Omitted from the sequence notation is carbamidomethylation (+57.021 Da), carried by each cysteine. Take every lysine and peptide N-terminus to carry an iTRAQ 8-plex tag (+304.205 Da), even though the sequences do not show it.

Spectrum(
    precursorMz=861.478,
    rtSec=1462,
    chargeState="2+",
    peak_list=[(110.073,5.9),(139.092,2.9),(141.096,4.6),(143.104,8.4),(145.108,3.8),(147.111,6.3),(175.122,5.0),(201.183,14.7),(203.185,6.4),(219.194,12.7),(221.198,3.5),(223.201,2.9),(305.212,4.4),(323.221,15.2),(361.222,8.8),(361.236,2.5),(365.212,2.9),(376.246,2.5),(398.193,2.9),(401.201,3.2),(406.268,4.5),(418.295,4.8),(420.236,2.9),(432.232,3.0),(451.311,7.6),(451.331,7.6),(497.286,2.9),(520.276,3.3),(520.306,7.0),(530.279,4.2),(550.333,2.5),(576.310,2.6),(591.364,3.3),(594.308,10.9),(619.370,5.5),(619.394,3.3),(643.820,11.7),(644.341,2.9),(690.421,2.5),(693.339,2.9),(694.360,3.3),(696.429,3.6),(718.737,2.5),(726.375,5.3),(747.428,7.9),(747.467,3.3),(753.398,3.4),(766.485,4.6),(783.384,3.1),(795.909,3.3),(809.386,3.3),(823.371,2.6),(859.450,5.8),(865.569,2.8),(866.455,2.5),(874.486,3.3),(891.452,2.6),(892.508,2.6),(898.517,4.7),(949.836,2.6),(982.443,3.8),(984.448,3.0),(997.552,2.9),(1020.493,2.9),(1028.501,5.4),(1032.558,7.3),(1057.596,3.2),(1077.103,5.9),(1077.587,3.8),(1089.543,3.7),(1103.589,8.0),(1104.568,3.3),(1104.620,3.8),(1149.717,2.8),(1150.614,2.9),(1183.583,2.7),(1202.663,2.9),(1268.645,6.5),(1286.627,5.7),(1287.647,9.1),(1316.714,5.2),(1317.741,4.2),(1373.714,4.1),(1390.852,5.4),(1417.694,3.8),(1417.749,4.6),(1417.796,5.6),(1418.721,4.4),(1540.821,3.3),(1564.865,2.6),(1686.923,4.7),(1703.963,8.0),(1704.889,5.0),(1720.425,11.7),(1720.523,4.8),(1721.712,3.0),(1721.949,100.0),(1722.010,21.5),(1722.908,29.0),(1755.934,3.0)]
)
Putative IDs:
1) TNVAGTLTLADVSR (probable, 90%)
Molecular formula: C66[13C]7H128N21[15N]O25; Calculated monoisotopic mass: 1720.9626 Da; Matched intensity: 12%; Bonds covered: 8 of 13; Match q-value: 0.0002
Identified fragments:
| m/z | ion |
|---|---|
| 175.122 | y1+ |
| 305.212 | tag ion |
| 361.222 | y3+ |
| 406.268 | b1+ |
| 520.306 | b2+ |
| 619.370 | b3+ |
| 690.421 | b4+ |
| 747.428 | b5+ |
| 874.486 | y8+ |
| 1032.558 | y10+ |
| 1103.589 | y11+ |
| 1202.663 | y12+ |
| 1316.714 | y13+ |

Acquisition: The sample was taken from Arachis hypogaea. The sample: run type: fraction series; material: shell; extract: high-pH reversed-phase peptide fraction; itraq channels: mixed treatment conditions. The digestion used trypsin. The measurements were made on TripleTOF 5600.